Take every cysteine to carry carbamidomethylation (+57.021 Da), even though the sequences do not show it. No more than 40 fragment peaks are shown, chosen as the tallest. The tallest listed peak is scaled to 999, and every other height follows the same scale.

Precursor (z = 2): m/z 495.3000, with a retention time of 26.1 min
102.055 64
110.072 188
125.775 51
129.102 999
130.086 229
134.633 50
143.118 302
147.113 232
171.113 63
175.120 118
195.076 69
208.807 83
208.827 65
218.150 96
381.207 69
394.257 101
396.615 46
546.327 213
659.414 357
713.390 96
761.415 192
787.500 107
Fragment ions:
m/z 129.10: y1-H2O+
m/z 659.41: y6+
m/z 147.11: y1+
m/z 130.09: y1-NH3+
m/z 546.33: y5+
m/z 787.50: y7+
m/z 394.26: y7++
m/z 218.15: y2+
Candidate sequences:
1) TTKLTLNAK (good, 90%)
Elemental formula: C43H80N12O14
Error: -6.3 ppm
Matched intensity: 62%
Bond coverage: 5 of 8
Source protein: Aspartoacylase (ASPA, P45381)
Species: Homo sapiens
Precursor neutral mass: 988.585 Da
Order not shown by the fragments: T5-N7

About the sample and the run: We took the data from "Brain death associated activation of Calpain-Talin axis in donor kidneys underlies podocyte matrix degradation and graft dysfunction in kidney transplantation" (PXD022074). The sample was sourced from Homo sapiens. Sample details: run type: fraction series; material: kidney cortex biopsy, pooled; fraction: gel slice 16. The proteins had been digested by trypsin. What were the spectra measured on? Q Exactive HF.